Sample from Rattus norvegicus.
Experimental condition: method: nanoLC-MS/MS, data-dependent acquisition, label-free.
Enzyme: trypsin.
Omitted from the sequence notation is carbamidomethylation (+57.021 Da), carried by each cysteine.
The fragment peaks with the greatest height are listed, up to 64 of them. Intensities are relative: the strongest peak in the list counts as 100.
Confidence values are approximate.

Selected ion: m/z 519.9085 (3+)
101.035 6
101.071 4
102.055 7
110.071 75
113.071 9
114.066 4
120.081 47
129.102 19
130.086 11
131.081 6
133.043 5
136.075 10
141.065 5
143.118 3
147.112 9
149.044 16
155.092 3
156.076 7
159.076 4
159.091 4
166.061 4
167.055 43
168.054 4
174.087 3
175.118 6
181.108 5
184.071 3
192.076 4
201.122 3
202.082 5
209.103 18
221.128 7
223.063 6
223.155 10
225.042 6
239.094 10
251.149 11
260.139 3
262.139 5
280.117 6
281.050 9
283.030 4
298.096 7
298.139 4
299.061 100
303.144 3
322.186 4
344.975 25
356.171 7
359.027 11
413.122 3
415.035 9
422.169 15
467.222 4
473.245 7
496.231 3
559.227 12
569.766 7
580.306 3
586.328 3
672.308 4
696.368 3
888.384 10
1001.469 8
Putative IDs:
1. (carb)-GTFAHLSELHCDK	0.75
Fragment assignments: y1 (147.112); y2 (262.139); y3 (422.169); y4 (559.227); y4(2+) (280.117); y5 (672.308); y7 (888.384); y8 (1001.469); y9(2+) (569.766); b1 (101.035); b2 (202.082); y1-H2O (129.102); y1-NH3 (130.086); b2-H2O (184.071); a2 (174.087); internal AHL (322.186); internal FAH (356.171); internal HCD (413.122); internal HLSE (467.222); imm(E) (102.055); imm(H) (110.071); imm(F) (120.081); imm(C(cam)) (133.043)